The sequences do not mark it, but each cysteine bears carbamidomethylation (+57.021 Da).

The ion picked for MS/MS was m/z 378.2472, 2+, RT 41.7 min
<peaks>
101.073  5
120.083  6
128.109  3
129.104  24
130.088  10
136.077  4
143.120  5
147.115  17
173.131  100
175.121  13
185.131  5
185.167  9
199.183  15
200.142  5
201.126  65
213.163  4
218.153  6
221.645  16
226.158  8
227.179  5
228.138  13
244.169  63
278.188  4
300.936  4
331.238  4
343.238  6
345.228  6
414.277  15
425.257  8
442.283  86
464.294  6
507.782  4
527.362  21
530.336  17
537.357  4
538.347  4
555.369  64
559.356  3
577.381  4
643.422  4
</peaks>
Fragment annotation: y1 +R 175.121, y3 +GI 345.228, y4 +P 442.283, y4++ 221.645, y5 +L 555.369, y5++ 278.188, b2 +TV 201.126, y4-NH3 425.257, y5-NH3 538.347, a2 173.131, int. VL-CO 185.167, int. VL 213.163
Suggested sequence: TVLPGIR
Reliability: very likely
Mods: none
Error: +12.9 ppm
Intensity explained: 57%
Bond coverage: 4 of 6
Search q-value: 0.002
Specificity: one end was not made by the enzyme
Order taken from the database: T1-V2, G5-I6

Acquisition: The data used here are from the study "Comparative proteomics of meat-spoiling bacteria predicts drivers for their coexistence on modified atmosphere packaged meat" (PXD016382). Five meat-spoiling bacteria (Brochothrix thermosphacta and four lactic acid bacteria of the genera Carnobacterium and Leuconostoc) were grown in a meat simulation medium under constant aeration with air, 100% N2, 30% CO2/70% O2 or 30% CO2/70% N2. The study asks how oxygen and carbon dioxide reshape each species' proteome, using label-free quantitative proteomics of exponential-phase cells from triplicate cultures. Conditions of this sample: material: bacterial cells; medium: meat simulation medium; time: exponential growth phase. The protease used was trypsin. Instrument: Q Exactive HF-X (fragmentation by HCD).